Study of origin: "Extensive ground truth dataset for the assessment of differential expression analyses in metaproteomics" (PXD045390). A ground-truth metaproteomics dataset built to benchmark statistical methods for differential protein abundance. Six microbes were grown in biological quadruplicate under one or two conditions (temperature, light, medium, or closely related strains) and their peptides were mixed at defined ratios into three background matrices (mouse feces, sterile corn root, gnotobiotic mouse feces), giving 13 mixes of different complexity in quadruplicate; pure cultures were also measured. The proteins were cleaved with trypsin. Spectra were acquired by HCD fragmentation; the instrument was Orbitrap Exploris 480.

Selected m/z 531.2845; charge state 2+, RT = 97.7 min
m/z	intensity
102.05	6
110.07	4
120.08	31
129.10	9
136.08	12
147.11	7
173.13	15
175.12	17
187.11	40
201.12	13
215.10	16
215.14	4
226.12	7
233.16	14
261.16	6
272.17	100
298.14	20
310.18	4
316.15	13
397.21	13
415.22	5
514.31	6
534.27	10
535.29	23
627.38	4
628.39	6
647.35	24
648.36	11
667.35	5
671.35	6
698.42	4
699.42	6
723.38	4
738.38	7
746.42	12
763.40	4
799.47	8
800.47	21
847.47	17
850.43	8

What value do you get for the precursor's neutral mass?
Mass (neutral) 1060.554 Da, computed as (m/z − 1.00728) × 2.

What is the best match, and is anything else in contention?
DVTVIFDPR
Chance of being right: 99%

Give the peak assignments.
175.12 is y1 | 272.17 is y2 | 534.27 is y4 | 647.35 is y5 | 746.42 is y6 | 847.47 is y7 | 215.10 is b2 | 316.15 is b3 | 415.22 is b4 | 298.14 is b3-H2O | 397.21 is b4-H2O | 187.11 is a2 | 173.13 is int VT-CO | 201.12 is int VT | 233.16 is int IF-CO | 261.16 is int IF | 120.08 is immonium F
Probably mixed in: QWLTAAASDLPGAYK, 3+, precursor 531.28. Ions: 147.11 is y1 | 310.18 is y2 | 535.29 is y5 | 671.35 is b6 | 763.40 is y7 | 850.43 is y8